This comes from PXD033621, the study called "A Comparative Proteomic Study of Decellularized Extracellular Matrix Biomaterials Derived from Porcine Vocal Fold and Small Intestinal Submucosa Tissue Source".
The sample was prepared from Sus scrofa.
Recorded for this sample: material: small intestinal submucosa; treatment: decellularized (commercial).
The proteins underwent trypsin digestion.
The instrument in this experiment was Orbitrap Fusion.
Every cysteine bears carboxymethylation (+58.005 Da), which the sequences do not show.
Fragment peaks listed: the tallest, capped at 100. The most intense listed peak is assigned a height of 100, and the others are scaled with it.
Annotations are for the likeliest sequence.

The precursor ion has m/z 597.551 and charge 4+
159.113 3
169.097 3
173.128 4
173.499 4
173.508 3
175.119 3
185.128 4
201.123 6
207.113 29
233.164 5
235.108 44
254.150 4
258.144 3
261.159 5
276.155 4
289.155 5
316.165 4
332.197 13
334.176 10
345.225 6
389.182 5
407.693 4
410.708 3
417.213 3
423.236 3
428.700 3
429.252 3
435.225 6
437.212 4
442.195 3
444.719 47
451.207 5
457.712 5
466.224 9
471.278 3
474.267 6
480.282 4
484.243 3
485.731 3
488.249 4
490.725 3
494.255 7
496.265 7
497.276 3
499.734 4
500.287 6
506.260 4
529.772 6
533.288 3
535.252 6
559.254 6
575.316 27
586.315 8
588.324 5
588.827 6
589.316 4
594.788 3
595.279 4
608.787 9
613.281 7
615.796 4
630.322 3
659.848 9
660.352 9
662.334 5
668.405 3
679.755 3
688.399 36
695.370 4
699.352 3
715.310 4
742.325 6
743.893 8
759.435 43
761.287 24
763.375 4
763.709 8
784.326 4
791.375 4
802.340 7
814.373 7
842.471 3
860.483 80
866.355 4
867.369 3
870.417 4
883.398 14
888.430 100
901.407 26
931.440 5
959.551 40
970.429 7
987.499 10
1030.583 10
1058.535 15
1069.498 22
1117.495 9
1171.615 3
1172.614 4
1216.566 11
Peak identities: y_2 +EK at 276.155, y_4 +KE at 533.288, y_5 +E at 662.334, y_6 +E at 791.375, y_7 +P at 888.430, y_7^2+ at 444.719, y_8 +V at 987.499, y_8^2+ at 494.255, y_9 +A at 1058.535, y_9^2+ at 529.772, y_10 +L at 1171.615, y_10^2+ at 586.315, y_11^2+ +F at 659.848, y_12^2+ +A at 695.370, y_13^2+ +P at 743.893, y_13^3+ at 496.265, y_20^3+ at 763.375, b_4 at 423.236, b_6 +LM(diox) at 699.352, b_7 +D at 814.373, b_7^2+ at 407.693, b_8 +S at 901.407, b_8^2+ at 451.207, b_9^2+ +P at 499.734, b_10 +A at 1069.498, b_10^2+ at 535.252, b_11 +F at 1216.566, b_11^2+ at 608.787, y_2-H2O at 258.144, y_7-H2O at 870.417, b_2-H2O at 169.097, b_8-H2O at 883.398, b_9-H2O^2+ at 490.725, a_2 at 159.113, internal PAF at 316.165, internal AFL at 332.197, internal PAFL at 429.252, internal PEEK at 484.243, internal PAFLA at 500.287, internal PEEKE at 613.281, internal PEEKEE at 742.325, y_11^2+ M+1 at 660.352, y_20^3+ M+1 at 763.709, y_10 M+1 at 1172.614
Peptide candidates: {"VSVHLM(diox)DSPAFLAVPEEKEEK": "fairly high, 85%"}
PTMs: dioxidation on M6; Molecular formula: C105H167N25O36S; Intensity explained: 44%; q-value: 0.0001; Measured neutral mass: 2386.175 Da; Stretches of unproven order: S2-H4, L5-M6, K18-E19, E20-K21